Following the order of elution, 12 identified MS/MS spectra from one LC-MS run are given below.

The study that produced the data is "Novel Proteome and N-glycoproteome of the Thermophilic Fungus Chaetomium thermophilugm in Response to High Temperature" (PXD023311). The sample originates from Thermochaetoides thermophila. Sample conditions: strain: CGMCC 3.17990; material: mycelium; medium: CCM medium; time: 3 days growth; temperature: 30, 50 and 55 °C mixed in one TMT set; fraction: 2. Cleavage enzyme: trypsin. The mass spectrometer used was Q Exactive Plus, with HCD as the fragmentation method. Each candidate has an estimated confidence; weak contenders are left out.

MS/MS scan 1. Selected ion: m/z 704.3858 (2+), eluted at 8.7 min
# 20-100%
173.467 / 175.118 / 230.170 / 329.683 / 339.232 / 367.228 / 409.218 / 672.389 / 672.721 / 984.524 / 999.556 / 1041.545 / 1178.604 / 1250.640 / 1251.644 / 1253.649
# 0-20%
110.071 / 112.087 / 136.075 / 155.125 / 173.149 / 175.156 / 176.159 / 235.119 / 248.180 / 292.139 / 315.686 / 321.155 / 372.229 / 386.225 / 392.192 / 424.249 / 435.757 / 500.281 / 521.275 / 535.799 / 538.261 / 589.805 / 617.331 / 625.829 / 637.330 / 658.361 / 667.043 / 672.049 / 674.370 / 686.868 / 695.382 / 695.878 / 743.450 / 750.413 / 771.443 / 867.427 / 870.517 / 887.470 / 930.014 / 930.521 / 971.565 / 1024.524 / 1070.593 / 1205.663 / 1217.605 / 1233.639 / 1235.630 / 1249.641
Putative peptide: (tmt)-HGPHIVEAYR
How sure: near certain, 99%
Also possible: none
Assigned peaks:
* 110.071 = immonium H
* 112.087 = immonium R-17
* 136.075 = immonium Y
* 175.118 = y1
* 230.170 = cleaved tag
* 235.119 = internal-PH
* 292.139 = internal-GPH
* 321.155 = y2-17
* 339.232 = a1
* 367.228 = b1
* 386.225 = b5^2
* 392.192 = y3-17
* 409.218 = y3
* 424.249 = b2
* 435.757 = b6^2
* 500.281 = b7^2
* 521.275 = y9^2
* 535.799 = b8^2
* 538.261 = y4
* 617.331 = b9^2
* 637.330 = y5
* 658.361 = b4
* 695.382 = prec-18^2
* 695.878 = prec-17^2
* 743.450 = a5
* 750.413 = y6
* 771.443 = b5
* 870.517 = b6
* 887.470 = y7
* 971.565 = a7
* 984.524 = y8
* 999.556 = b7
* 1024.524 = y9-17
* 1041.545 = y9
* 1070.593 = b8

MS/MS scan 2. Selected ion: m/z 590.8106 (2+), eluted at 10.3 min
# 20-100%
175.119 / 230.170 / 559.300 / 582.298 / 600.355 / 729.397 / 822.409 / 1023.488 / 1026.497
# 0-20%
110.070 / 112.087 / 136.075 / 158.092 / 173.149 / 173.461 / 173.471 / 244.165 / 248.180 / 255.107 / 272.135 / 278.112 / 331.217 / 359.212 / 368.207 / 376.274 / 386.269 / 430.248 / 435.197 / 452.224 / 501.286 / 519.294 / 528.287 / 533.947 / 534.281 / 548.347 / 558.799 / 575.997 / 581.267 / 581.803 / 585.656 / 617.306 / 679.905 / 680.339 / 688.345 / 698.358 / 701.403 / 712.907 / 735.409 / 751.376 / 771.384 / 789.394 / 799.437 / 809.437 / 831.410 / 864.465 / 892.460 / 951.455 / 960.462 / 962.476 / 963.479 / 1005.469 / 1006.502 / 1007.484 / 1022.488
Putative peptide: (tmt)-EAAVEYNR
How sure: near certain, 99%
Also possible: none
Assigned peaks:
* 112.087 = immonium R-17
* 136.075 = immonium Y
* 158.092 = y1-17
* 175.119 = y1
* 230.170 = cleaved tag
* 272.135 = y2-17
* 331.217 = a1
* 359.212 = b1
* 430.248 = b2
* 435.197 = y3-17
* 452.224 = y3
* 501.286 = b3
* 581.267 = y4
* 581.803 = prec-18^2
* 582.298 = prec-17^2
* 600.355 = b4
* 680.339 = y5
* 701.403 = a5
* 729.397 = b5
* 751.376 = y6
* 822.409 = y7
* 864.465 = a6
* 892.460 = b6
* 1006.502 = b7

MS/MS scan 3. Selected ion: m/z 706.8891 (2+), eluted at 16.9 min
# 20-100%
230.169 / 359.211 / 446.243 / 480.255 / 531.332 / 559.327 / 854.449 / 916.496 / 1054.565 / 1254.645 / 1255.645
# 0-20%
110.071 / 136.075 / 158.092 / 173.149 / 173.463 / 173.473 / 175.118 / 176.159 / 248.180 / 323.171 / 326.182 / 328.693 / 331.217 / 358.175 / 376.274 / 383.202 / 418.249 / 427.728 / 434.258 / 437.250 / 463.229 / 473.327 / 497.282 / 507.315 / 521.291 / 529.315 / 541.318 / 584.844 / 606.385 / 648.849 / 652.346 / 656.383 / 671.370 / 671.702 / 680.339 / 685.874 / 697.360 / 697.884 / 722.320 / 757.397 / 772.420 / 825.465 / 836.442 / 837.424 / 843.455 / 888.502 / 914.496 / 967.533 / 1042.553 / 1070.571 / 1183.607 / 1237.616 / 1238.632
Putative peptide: (tmt)-ESLPPYPGPAR
How sure: near certain, 99%
Also possible: none
Assigned peaks:
* 136.075 = immonium Y
* 158.092 = y1-17
* 175.118 = y1
* 230.169 = cleaved tag
* 323.171 = internal-PGPA
* 326.182 = y3-17
* 331.217 = a1
* 358.175 = internal-PPY
* 359.211 = b1
* 383.202 = y4-17
* 418.249 = a2
* 427.728 = y8^2
* 446.243 = b2
* 480.255 = y5-17
* 497.282 = y5
* 531.332 = a3
* 541.318 = b3-18
* 559.327 = b3
* 656.383 = b4
* 697.884 = prec-18^2
* 757.397 = y7
* 837.424 = y8-17
* 854.449 = y8
* 888.502 = a6
* 916.496 = b6
* 967.533 = y9
* 1054.565 = y10
* 1070.571 = b8

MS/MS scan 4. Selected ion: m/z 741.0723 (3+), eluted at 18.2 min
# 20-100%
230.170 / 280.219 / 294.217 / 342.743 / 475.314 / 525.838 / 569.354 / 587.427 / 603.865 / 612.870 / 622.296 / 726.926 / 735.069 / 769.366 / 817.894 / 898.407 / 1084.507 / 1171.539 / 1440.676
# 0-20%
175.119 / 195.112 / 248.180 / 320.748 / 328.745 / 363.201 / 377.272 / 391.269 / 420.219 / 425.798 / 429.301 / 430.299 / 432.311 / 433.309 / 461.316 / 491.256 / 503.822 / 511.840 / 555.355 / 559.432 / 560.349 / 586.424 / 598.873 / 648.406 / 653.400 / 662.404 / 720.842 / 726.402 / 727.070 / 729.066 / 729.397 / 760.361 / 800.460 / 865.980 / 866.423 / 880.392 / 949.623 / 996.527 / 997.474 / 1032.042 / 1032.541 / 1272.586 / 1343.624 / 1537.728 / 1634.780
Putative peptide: (tmt)-K(tmt)PPPATSSVEFMATGSR
How sure: near certain, 99%
Also possible: none
Assigned peaks:
* 175.119 = y1
* 195.112 = internal-PP
* 230.170 = cleaved tag
* 294.217 = b1^2
* 342.743 = b2^2
* 363.201 = internal-PPPA
* 391.269 = b3^2
* 420.219 = y4
* 475.314 = b5^2
* 491.256 = y5
* 525.838 = b6^2
* 559.432 = a1
* 560.349 = b7-18^2
* 569.354 = b7^2
* 587.427 = b1
* 603.865 = b8-18^2
* 612.870 = b8^2
* 622.296 = y6
* 653.400 = b9-18^2
* 662.404 = b9^2
* 720.842 = y14^2
* 726.926 = b10^2
* 735.069 = prec-18^3
* 760.361 = y15-18^2
* 769.366 = y7
* 800.460 = b11^2
* 817.894 = y16^2
* 865.980 = b12^2
* 880.392 = y8-18
* 898.407 = y8
* 949.623 = b5
* 997.474 = y9
* 1084.507 = y10
* 1171.539 = y11
* 1272.586 = y12
* 1343.624 = y13
* 1440.676 = y14
* 1537.728 = y15
* 1634.780 = y16

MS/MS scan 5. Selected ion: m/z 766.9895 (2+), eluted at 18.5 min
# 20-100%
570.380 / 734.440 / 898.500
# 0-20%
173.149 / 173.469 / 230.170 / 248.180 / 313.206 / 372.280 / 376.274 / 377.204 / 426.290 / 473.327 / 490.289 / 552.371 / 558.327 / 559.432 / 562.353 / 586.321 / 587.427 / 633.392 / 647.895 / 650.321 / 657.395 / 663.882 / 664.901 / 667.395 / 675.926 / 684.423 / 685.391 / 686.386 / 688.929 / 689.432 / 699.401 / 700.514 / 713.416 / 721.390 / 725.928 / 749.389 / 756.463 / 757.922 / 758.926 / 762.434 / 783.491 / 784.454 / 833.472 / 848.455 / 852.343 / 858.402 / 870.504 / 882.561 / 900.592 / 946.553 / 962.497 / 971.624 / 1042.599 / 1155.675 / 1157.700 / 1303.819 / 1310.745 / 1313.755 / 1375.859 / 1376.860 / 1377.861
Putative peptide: (tmt)-K(tmt)IAEAWK(tmt)
How sure: very likely, 90%
Also possible: none
Assigned peaks:
* 230.170 = cleaved tag
* 376.274 = y1
* 559.432 = a1
* 562.353 = y2
* 587.427 = b1
* 633.392 = y3
* 700.514 = b2
* 762.434 = y4
* 833.472 = y5
* 900.592 = b4
* 946.553 = y6
* 971.624 = b5
* 1157.700 = b6

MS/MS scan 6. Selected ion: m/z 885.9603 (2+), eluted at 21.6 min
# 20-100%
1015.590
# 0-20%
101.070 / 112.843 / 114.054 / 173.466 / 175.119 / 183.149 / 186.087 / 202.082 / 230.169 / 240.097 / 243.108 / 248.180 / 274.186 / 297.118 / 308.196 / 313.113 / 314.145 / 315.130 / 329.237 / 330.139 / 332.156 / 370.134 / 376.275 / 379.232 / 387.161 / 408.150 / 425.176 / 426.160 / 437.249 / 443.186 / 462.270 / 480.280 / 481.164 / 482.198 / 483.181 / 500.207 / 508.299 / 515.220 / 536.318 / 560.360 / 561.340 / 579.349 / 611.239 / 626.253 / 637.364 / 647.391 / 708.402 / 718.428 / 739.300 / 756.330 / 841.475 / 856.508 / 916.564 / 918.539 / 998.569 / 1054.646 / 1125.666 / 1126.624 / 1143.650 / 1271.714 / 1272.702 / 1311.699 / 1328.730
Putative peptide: (ac)-ASNQGQQPPIATVYVR
How sure: near certain, 99%
Also possible: none
Assigned peaks:
* 101.070 = immonium Q
* 114.054 = b1
* 175.119 = y1
* 186.087 = internal-QG
* 202.082 = internal-SN
* 243.108 = internal-NQ
* 274.186 = y2
* 297.118 = b3-18
* 308.196 = internal-PPI
* 314.145 = internal-QGQ
* 315.130 = b3
* 330.139 = internal-SNQ
* 379.232 = internal-PPIA
* 387.161 = internal-SNQG
* 425.176 = b4-18
* 426.160 = b4-17
* 437.249 = y3
* 443.186 = b4
* 480.280 = internal-PPIAT
* 482.198 = b5-18
* 483.181 = b5-17
* 500.207 = b5
* 508.299 = y9^2
* 536.318 = y4
* 579.349 = internal-PPIATV
* 611.239 = b6-17
* 637.364 = y5
* 708.402 = y6
* 739.300 = b7-17
* 756.330 = b7
* 918.539 = y8
* 998.569 = y9-17
* 1015.590 = y9
* 1126.624 = y10-17
* 1143.650 = y10
* 1271.714 = y11
* 1311.699 = y12-17
* 1328.730 = y12
Further peaks fit a co-eluting peptide: (tmt)-VAGAATGVVVASPSK(tmt)/2 at m/z 886.54, with y1 376.275, y3 560.360, y4 647.391, y5 718.428, b8 856.508, y7 916.564, b10 1054.646

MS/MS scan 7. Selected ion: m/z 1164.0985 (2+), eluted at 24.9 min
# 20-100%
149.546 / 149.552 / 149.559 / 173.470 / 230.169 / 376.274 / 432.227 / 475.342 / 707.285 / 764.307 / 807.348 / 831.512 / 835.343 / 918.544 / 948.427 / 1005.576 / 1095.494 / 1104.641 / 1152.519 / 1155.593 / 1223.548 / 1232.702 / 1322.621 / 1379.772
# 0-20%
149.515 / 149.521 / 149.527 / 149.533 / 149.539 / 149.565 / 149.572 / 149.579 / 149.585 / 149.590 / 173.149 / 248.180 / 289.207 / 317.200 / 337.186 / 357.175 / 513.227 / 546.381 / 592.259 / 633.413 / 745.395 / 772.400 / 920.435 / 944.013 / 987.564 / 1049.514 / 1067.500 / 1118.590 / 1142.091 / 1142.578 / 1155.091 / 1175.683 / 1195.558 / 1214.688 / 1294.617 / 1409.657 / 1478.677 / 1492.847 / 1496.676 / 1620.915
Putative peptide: (tmt)-SDC(cam)DGALFGAVSSPTSAVK(tmt)
How sure: near certain, 99%
Also possible: none
Assigned peaks:
* 230.169 = cleaved tag
* 289.207 = a1
* 317.200 = b1
* 357.175 = internal-DGAL
* 376.274 = y1
* 432.227 = b2
* 475.342 = y2
* 546.381 = y3
* 592.259 = b3
* 633.413 = y4
* 707.285 = b4
* 764.307 = b5
* 807.348 = a6
* 831.512 = y6
* 835.343 = b6
* 918.544 = y7
* 920.435 = a7
* 948.427 = b7
* 987.564 = y8-18
* 1005.576 = y8
* 1067.500 = a8
* 1095.494 = b8
* 1104.641 = y9
* 1152.519 = b9
* 1155.091 = prec-18^2
* 1155.593 = prec-17^2
* 1175.683 = y10
* 1195.558 = a10
* 1214.688 = y11-18
* 1223.548 = b10
* 1232.702 = y11
* 1322.621 = b11
* 1379.772 = y12
* 1409.657 = b12
* 1478.677 = b13-18
* 1492.847 = y13
* 1496.676 = b13
* 1620.915 = y15

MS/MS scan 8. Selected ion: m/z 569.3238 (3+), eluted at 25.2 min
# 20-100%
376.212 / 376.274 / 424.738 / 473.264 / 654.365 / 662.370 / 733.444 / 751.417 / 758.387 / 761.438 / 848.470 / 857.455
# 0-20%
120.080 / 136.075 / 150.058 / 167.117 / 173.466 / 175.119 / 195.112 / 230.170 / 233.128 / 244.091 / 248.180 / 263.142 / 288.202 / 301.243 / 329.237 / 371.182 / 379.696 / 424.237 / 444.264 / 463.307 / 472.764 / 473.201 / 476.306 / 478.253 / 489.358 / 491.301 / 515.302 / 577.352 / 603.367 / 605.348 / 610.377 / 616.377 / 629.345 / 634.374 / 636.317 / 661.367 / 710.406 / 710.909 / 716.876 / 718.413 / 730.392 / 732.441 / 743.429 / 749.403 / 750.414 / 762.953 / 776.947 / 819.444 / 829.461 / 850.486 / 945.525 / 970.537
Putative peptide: (tmt)-VFEGVPPPYDK(tmt)
How sure: near certain, 99%
Also possible: none
Assigned peaks:
* 120.080 = immonium F
* 136.075 = immonium Y
* 167.117 = internal-PP-28
* 195.112 = internal-PP
* 230.170 = cleaved tag
* 301.243 = a1
* 329.237 = b1
* 376.212 = y4^2
* 376.274 = y1
* 424.738 = y5^2
* 473.201 = internal-PPYD
* 473.264 = y6^2
* 476.306 = b2
* 491.301 = y2
* 577.352 = a3
* 605.348 = b3
* 634.374 = a4
* 654.365 = y3
* 662.370 = b4
* 733.444 = a5
* 743.429 = b5-18
* 751.417 = y4
* 761.438 = b5
* 848.470 = y5
* 945.525 = y6

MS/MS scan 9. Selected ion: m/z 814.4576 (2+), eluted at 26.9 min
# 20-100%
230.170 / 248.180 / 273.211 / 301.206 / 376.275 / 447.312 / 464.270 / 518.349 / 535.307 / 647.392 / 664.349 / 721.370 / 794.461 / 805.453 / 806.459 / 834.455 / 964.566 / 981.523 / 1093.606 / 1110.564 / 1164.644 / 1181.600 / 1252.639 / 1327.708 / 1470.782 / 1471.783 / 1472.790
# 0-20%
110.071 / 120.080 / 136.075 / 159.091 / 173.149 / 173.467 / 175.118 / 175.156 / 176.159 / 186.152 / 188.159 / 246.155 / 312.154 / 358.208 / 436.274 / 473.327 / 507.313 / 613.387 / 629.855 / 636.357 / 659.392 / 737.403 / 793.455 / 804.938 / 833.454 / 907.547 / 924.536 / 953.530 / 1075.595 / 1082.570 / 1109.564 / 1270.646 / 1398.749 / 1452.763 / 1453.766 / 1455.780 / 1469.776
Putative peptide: (tmt)-AYAEGLFEAAK(tmt)
How sure: near certain, 99%
Also possible: none
Assigned peaks:
* 120.080 = immonium F
* 136.075 = immonium Y
* 230.170 = cleaved tag
* 273.211 = a1
* 301.206 = b1
* 376.275 = y1
* 436.274 = a2
* 447.312 = y2
* 464.270 = b2
* 507.313 = a3
* 518.349 = y3
* 535.307 = b3
* 636.357 = a4
* 647.392 = y4
* 664.349 = b4
* 721.370 = b5
* 794.461 = y5
* 805.453 = prec-18^2
* 806.459 = a6
* 834.455 = b6
* 907.547 = y6
* 953.530 = a7
* 964.566 = y7
* 981.523 = b7
* 1075.595 = y8-18
* 1082.570 = a8
* 1093.606 = y8
* 1110.564 = b8
* 1164.644 = y9
* 1181.600 = b9
* 1252.639 = b10
* 1327.708 = y10

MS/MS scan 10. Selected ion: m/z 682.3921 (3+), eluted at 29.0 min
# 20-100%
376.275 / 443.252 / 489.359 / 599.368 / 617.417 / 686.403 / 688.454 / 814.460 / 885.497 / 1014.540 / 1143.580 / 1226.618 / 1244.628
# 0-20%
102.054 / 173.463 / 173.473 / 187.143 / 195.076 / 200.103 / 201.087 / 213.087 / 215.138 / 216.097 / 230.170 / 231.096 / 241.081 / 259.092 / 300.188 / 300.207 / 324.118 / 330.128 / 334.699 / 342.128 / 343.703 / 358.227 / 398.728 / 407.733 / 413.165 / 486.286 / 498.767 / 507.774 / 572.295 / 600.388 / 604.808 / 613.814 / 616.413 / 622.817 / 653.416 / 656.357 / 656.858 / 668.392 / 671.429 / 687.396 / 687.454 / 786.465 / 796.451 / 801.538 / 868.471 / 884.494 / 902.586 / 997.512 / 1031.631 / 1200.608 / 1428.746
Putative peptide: (tmt)-QQLSQAEETIAQLK(tmt)
How sure: near certain, 99%
Also possible: none
Assigned peaks:
* 102.054 = immonium E
* 187.143 = internal-TI-28
* 200.103 = internal-QA
* 201.087 = internal-AE
* 213.087 = internal-ET-18
* 215.138 = internal-TI
* 216.097 = internal-SQ
* 230.170 = cleaved tag
* 231.096 = internal-ET
* 241.081 = internal-EE-18
* 259.092 = internal-EE
* 330.128 = internal-AEE
* 358.227 = b1
* 376.275 = y1
* 486.286 = b2
* 489.359 = y2
* 599.368 = b3
* 600.388 = y3-17
* 617.417 = y3
* 668.392 = b4-18
* 671.429 = y4-17
* 686.403 = b4
* 688.454 = y4
* 786.465 = a5
* 796.451 = b5-18
* 801.538 = y5
* 814.460 = b5
* 868.471 = b6-17
* 885.497 = b6
* 902.586 = y6
* 997.512 = b7-17
* 1014.540 = b7
* 1031.631 = y7
* 1143.580 = b8
* 1226.618 = b9-18
* 1244.628 = b9
* 1428.746 = b11

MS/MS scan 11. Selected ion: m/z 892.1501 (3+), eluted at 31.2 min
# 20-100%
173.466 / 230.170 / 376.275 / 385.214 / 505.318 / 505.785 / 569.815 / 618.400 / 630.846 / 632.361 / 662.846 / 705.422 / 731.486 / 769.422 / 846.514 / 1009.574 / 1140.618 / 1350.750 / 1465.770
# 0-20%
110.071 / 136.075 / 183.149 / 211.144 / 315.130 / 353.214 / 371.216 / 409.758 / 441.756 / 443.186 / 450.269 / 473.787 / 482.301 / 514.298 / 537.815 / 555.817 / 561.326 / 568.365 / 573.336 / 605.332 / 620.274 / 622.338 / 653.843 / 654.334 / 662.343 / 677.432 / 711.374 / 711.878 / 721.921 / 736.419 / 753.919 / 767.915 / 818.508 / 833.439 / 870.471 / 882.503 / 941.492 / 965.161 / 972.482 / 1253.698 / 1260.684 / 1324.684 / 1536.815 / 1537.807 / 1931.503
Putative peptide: (tmt)-M(ox)LAAHLQQADPIMYDIIEK(tmt)
How sure: near certain, 99%
Also possible: none
Assigned peaks:
* 110.071 = immonium H
* 136.075 = immonium Y
* 183.149 = internal-PI-28
* 211.144 = internal-PI
* 230.170 = cleaved tag
* 315.130 = internal-QAD
* 376.275 = y1
* 385.214 = b5^2
* 441.756 = b6^2
* 443.186 = internal-QQAD
* 505.318 = y2
* 505.785 = b7^2
* 561.326 = b3
* 568.365 = b4-64
* 569.815 = b8^2
* 605.332 = b9^2
* 618.400 = y3
* 620.274 = internal-PIMYD
* 632.361 = b4
* 653.843 = b10-18^2
* 654.334 = b10-17^2
* 662.846 = b10^2
* 705.422 = b5-64
* 711.374 = b11^2
* 711.878 = b11^2+i
* 731.486 = y4
* 767.915 = b12^2
* 769.422 = b5
* 818.508 = b6-64
* 833.439 = b13^2
* 846.514 = y5
* 882.503 = b6
* 972.482 = b15^2
* 1009.574 = y6
* 1140.618 = y7
* 1253.698 = y8
* 1260.684 = b10-64
* 1324.684 = b10
* 1350.750 = y9
* 1465.770 = y10
* 1536.815 = y11
* 1537.807 = y11+i

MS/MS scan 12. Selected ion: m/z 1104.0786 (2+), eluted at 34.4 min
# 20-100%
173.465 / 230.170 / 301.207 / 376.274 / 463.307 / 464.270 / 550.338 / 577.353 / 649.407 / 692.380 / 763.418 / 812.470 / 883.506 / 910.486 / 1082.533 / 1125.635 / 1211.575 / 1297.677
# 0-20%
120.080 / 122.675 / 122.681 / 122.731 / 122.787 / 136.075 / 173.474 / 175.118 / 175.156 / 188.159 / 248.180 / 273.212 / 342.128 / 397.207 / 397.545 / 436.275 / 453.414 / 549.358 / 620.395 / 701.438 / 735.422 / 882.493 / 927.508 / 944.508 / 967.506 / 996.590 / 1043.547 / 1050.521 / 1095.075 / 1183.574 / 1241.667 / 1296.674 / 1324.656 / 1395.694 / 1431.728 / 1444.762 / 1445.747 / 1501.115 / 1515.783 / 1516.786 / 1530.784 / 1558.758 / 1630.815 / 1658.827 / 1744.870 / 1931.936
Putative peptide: (tmt)-AYLDAFGDEIAYVSSK(tmt)
How sure: near certain, 99%
Also possible: none
Assigned peaks:
* 120.080 = immonium F
* 136.075 = immonium Y
* 230.170 = cleaved tag
* 273.212 = a1
* 301.207 = b1
* 376.274 = y1
* 436.275 = a2
* 463.307 = y2
* 464.270 = b2
* 549.358 = a3
* 550.338 = y3
* 577.353 = b3
* 649.407 = y4
* 692.380 = b4
* 735.422 = a5
* 763.418 = b5
* 812.470 = y5
* 882.493 = a6
* 883.506 = y6
* 910.486 = b6
* 967.506 = b7
* 996.590 = y7
* 1082.533 = b8
* 1095.075 = prec-18^2
* 1125.635 = y8
* 1183.574 = a9
* 1211.575 = b9
* 1297.677 = y10
* 1324.656 = b10
* 1395.694 = b11
* 1515.783 = y12
* 1516.786 = y12+i
* 1558.758 = b12
* 1630.815 = y13
* 1744.870 = b14